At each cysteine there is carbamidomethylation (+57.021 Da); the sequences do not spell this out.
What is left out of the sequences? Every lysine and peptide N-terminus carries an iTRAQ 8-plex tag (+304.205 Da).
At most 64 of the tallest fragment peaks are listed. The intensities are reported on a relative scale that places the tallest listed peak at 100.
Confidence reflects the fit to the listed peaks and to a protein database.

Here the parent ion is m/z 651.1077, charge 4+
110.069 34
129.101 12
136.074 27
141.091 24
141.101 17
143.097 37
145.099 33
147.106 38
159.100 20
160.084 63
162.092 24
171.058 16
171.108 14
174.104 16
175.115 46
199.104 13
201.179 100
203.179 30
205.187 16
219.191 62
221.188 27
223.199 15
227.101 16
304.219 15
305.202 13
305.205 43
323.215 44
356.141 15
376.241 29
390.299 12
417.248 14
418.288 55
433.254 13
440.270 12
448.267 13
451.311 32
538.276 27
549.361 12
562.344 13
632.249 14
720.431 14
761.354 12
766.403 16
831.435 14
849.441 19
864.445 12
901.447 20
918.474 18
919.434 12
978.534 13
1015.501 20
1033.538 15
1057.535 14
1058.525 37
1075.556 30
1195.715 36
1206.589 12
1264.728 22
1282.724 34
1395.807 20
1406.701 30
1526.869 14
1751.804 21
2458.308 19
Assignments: y(1) (175.115), y(6) (849.441), y(8) (1075.556), y(8)^2+ (538.276), y(9) (1206.589), y(11) (1406.701), y(12)^2+ (761.354), y(14) (1751.804), b(1) (418.288), b(5) (1195.715), b(6) (1282.724), b(7) (1395.807), b(8) (1526.869), y(6)-H2O (831.435), y(8)-H2O (1057.535), y(8)-NH3 (1058.525), b(6)-H2O (1264.728), a(1) (390.299), internal PEE (356.141), internal PEEEF (632.249)
Candidate: LKTEDSLMPEEEFLRR
Match confidence: 90%
Also possible: -
Molecular formula: C100[13C]14H189N29[15N]2O35S
Monoisotopic mass: 2600.4093 Da
Precursor mass error: -2.9 ppm
Bond coverage: 9 of 15
Protein: Splicing factor 3A subunit 1 (Sf3a1, Q8K4Z5)
Species: Mus musculus
Precursor neutral mass: 2600.402 Da

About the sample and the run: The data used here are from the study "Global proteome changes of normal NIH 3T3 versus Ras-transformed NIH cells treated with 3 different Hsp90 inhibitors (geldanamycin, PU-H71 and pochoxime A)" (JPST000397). The origin of the sample is Mus musculus. Recorded for this sample: material: cultured fibroblast cells; time: 24 h treatment; medium: DMEM with 10% fetal bovine serum; mixed in run: normal NIH-3T3 and Ras-transformed NIH-3T3 cells treated with vehicle (DMSO), geldanamycin, PU-H71 or pochoxime A. The proteins were cleaved with trypsin. The spectra were recorded on TripleTOF 5600.